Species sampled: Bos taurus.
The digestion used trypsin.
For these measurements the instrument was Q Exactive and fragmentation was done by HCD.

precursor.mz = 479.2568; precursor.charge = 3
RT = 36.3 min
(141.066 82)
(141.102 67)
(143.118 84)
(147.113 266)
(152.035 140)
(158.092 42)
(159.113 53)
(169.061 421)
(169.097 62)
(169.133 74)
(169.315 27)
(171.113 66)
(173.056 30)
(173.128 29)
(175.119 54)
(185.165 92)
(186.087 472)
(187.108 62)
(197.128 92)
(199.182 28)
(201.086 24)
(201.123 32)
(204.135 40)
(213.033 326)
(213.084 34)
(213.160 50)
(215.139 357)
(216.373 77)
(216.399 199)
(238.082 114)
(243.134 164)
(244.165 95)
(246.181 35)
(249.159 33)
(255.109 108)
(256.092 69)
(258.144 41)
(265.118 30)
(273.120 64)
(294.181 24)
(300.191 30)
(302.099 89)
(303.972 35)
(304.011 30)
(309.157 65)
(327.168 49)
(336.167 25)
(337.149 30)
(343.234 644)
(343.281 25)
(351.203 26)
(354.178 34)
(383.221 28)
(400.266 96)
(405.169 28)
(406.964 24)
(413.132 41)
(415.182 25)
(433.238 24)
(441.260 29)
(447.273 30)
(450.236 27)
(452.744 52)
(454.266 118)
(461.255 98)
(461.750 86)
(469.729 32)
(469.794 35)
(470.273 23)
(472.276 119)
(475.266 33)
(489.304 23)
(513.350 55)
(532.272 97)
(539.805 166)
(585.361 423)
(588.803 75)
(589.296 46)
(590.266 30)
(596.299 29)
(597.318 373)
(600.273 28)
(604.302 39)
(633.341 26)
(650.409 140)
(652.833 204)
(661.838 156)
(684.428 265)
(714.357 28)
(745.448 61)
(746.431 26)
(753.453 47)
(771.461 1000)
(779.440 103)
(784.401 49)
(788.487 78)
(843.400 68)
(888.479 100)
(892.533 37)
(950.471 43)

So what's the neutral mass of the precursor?
1434.749 Da, i.e. (m/z − 1.00728) × 3.

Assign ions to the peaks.
147.113 (y1), 244.165 (y2), 400.266 (y3), 513.350 (y4), 650.409 (y5), 892.533 (y7), 539.805 (y9^2), 597.318 (y10^2), 661.838 (y11^2), 243.134 (b2), 415.182 (b4), 588.803 (y10-17^2), 652.833 (y11-18^2), 215.139 (a2), 302.099 (internal-EN[Deamidated]G)

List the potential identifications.
LEN[Deamidated]GELEHIRPK, confident

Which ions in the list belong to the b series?
b2 and b4.

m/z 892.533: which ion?
The signal at m/z 892.533 corresponds to y7, namely the last 7 residues (LEHIRPK), charge 1+.

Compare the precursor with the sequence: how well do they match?
The deviation from the calculated m/z of 479.2562 is +1.3 ppm.

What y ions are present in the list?
y1, y2, y3, y4, y5, y7, y9, y10 and y11.